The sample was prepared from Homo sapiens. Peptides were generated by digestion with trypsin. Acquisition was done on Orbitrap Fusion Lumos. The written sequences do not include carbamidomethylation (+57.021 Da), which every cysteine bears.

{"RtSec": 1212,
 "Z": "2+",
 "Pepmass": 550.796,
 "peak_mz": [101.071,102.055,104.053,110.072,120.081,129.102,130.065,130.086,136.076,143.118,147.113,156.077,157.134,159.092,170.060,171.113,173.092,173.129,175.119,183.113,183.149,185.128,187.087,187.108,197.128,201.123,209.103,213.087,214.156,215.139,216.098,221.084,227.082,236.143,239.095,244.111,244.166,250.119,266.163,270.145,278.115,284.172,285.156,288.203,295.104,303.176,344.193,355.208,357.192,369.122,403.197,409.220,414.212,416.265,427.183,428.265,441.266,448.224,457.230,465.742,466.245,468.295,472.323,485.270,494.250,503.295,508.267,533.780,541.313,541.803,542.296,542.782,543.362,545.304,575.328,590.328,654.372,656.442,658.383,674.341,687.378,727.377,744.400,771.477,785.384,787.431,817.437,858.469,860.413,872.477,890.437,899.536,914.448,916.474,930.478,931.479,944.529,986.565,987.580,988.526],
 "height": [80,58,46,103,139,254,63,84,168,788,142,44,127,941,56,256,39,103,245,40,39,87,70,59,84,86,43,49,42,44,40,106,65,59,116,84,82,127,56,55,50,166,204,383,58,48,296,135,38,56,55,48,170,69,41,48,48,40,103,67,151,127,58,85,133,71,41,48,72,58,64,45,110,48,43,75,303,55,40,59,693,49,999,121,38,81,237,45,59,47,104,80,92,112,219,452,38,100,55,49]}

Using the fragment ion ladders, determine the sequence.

Precursor neutral mass is 1099.577 Da (m/z 550.796, charge state 2+).

The y ions, taken from the C-terminus, build up from water plus a proton (19.018):
y1 175.119: +156.101 = R
y2 303.176: +128.057 = Q
y3 416.265: +113.089 = L/I
y4 503.295: +87.030 = S
y5 590.328: +87.033 = S
y6 687.378: +97.050 = P
y7 744.400: +57.022 = G
y8 930.478: +186.078 = W
Step from the final y ion to the whole peptide (MH+): 170.11 = a mass that would fit A + V, or G + L/I

The b-ion series, read from the N-terminus, with a start of 1.007 (one proton):
b2 171.113: +170.106 = a mass that would fit A + V, or G + L/I
b3 357.192: +186.079 = W
b4 414.212: +57.020 = G

Result: [gap 170.106]WGPSSLQR, incomplete where a mass is shown. Any L could be I.

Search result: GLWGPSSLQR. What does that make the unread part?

170.106 = GL (calculated 170.106)
Peptide mass: 1099.577 Da (calculated).

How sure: 0.99
Explained peaks: y7 744.40, Imm-W 159.09, a2 143.12, y6 687.38, y6++ 344.19, b2 171.11, y1 175.12, y8 930.48, b4 414.21, SL-CO internal 173.13, y8-NH3++ 457.23, SL internal 201.12, Imm-Q 101.07, y5 590.33, y4 503.30, y3 416.27, y8++ 465.74, y7-NH3 727.38, y2 303.18, SL-H2O internal 183.11, b3 357.19